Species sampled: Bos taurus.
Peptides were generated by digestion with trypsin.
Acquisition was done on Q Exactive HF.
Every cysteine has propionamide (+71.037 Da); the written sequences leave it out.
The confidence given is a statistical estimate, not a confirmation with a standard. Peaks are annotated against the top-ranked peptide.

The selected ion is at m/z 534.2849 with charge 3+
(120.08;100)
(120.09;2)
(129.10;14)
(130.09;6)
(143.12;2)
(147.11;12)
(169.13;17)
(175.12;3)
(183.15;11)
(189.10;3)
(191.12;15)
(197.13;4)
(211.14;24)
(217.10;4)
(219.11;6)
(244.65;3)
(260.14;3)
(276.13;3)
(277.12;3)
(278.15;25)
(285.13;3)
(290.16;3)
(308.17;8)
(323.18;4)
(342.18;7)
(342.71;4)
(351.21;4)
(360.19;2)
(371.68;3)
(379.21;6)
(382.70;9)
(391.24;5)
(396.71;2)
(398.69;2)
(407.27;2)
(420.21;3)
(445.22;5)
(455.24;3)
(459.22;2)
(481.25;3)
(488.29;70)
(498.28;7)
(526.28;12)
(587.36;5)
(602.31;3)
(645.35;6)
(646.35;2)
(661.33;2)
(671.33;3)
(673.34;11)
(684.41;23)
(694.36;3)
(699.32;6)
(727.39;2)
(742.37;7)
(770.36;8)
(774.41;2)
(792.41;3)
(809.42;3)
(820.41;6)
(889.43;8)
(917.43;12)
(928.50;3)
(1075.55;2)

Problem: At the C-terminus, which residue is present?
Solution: Lysine (K).

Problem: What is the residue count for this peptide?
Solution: Length: 14 residues.

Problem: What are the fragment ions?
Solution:
y1+ +K 147.11
y2+ +M 278.15
y3+ +L 391.24
y4+ +P 488.29
y4++ 244.65
y5+ +V 587.36
y6+ +P 684.41
y6++ 342.71
y8+ +FN(-nh3) 928.50
y13++ 727.39
b2+ +FA 219.11
b3+ +G 276.13
b5+ +LH 526.28
b6+ +F 673.34
b7+ +F 820.41
b8+ +N(-nh3) 917.43
b8++ 459.22
y1-H2O+ 129.10
y1-NH3+ 130.09
y2-H2O+ 260.14
y7-NH3++ 382.70
a2+ 191.12
a5+ 498.28
a6+ 645.35
a7+ 792.41
a8+ 889.43
internal-PV-CO 169.13
internal-PL-CO 183.15
internal-PV 197.13
internal-PL 211.14
internal-HF 285.13
internal-GLH 308.17
internal-PLM 342.18
internal-AGLH 379.21
internal-PVPL 407.27
internal-GLHF 455.24
F immonium 120.08

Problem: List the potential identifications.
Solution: FAGLHFFN(-nh3)PVPLMK, probability 0.90

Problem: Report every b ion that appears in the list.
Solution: b2, b3, b5, b6, b7 and b8.

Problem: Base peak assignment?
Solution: It is F immonium at m/z 120.08: the immonium ion of phenylalanine.